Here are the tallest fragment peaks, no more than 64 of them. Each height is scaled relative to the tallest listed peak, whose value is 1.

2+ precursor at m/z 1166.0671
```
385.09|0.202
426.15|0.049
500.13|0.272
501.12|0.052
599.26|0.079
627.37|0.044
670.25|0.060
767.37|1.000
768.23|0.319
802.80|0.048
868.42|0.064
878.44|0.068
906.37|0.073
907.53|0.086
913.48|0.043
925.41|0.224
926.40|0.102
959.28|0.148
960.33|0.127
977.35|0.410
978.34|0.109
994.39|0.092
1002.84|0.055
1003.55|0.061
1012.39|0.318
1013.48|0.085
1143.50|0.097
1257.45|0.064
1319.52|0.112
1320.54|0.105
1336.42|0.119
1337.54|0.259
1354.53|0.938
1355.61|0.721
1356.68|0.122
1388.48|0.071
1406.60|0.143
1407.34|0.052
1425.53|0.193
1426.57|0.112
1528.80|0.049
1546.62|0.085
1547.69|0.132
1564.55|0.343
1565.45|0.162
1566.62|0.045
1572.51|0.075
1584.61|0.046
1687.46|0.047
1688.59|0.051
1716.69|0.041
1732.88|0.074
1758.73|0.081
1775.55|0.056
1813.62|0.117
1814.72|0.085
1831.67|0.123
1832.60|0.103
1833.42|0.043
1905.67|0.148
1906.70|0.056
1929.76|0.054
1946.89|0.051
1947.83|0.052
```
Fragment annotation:
385.09  y3
500.13  y4
599.26  y5
670.25  y6
767.37  y7
868.42  y8
925.41  y9
1012.39  y10
1143.50  y11
1257.45  y12
1354.53  y13
1425.53  y14
1572.51  y15
1905.67  y18
1002.84  y19++
426.15  b4
906.37  b8
977.35  b9
1319.52  b12
1406.60  b13
1564.55  b15
1831.67  b18
1946.89  b19
994.39  y10-H2O
1337.54  y13-NH3
627.37  b6-NH3
959.28  b9-H2O
1388.48  b13-H2O
1546.62  b15-H2O
1813.62  b18-H2O
1929.76  b19-NH3
501.12  y4 isotope
768.23  y7 isotope
926.40  y9 isotope
978.34  b9 isotope
1013.48  y10 isotope
1320.54  b12 isotope
1355.61  y13 isotope
1426.57  y14 isotope
1565.45  b15 isotope
1832.60  b18 isotope
1906.70  y18 isotope
1947.83  b19 isotope
Top hit: VQVVMSDM(ox)APNMSGTPAVDIPR
Est. probability: 0.60
Alternatives: VQVVM(ox)SDMAPNMSGTPAVDIPR (confidence 0.40)
Protein match: Ribosomal RNA large subunit methyltransferase E (rlmE, P0C0R8)
Measured neutral mass: 2330.120 Da

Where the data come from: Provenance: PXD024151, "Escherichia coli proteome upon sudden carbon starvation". The analysed material came from Escherichia coli. Experimental condition: material: cells. The digest was prepared with trypsin. MS instrument: LTQ Orbitrap Elite | fragmentation: CID. MS2 resolution: low (0.5 m/z tolerance).